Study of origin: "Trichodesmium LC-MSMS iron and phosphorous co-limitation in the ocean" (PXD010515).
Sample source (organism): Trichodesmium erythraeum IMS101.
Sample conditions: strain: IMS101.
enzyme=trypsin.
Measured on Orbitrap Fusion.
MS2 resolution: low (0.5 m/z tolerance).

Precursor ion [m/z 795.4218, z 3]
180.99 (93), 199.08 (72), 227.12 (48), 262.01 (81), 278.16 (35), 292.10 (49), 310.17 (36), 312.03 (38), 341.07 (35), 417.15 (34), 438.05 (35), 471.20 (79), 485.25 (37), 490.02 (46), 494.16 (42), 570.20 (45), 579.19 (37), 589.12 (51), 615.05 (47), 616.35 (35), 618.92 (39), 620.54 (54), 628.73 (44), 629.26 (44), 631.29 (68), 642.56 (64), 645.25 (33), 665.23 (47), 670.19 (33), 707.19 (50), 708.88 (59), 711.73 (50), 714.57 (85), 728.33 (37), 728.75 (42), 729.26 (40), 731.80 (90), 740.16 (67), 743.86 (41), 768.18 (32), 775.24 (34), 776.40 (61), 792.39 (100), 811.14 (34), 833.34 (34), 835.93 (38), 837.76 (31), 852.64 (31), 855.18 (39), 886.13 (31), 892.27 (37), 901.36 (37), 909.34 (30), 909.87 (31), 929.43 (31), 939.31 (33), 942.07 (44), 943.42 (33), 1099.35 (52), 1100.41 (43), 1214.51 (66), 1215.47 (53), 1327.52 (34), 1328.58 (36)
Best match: IIFQPAEEGPGGSKPM[Oxidation]IEAGVLK 0.90
Mods: oxidation on M16 | Elemental formula: C107H174N26O33S | Monoisotopic mass: 2383.2457 Da | Bonds covered: 6 of 22 | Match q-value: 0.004 | Precursor neutral mass: 2383.244 Da | Order not shown by the fragments: F3-Q4, P5-E8, G9-G11, G12-S13, K14-I17, E18-K23
Identified fragments:
  199.08 a2
  642.56 b13(2+)
  227.12 b2
  570.20 b11(2+)
  942.07 y19(2+)
  728.75 y15(2+)
  616.35 y6